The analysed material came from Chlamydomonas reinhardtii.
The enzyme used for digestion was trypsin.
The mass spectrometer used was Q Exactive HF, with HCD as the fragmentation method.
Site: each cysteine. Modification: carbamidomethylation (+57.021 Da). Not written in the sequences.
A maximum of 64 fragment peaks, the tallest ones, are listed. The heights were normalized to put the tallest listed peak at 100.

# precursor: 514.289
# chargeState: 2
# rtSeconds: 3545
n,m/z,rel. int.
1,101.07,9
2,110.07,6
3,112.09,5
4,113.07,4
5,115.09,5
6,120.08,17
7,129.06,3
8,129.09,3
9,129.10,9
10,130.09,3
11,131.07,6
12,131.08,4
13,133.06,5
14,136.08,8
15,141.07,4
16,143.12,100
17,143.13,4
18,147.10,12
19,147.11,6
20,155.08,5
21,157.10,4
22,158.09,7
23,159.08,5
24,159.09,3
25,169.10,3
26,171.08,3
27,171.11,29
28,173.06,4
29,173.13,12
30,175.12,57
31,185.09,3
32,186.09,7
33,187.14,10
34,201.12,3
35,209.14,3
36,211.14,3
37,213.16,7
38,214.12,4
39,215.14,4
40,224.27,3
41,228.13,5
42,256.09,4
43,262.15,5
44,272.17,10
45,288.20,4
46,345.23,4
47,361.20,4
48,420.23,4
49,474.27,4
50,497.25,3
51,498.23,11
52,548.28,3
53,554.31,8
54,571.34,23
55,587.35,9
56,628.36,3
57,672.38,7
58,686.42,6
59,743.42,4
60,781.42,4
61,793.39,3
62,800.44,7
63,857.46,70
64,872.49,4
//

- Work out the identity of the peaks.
  * 175.12 = y1+ +R
* 361.20 = y2+ +W
* 571.34 = y4+ +PL
* 672.38 = y5+ +T
* 743.42 = y6+ +A
* 800.44 = y7+ +G
* 857.46 = y8+ +G
* 171.11 = b2+ +AV
* 228.13 = b3+ +G
* 158.09 = y1-NH3+
* 554.31 = y4-NH3+
* 420.23 = y8-H2O++
* 143.12 = a2+
* 129.10 = internal VG-CO
* 157.10 = internal VG
* 186.09 = internal GGA
* 211.14 = internal PL
* 214.12 = internal VGG
* 112.09 = immonium R-NH3
* 159.09 = immonium W

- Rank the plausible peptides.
  * AVGGATPLWR | confident, 99%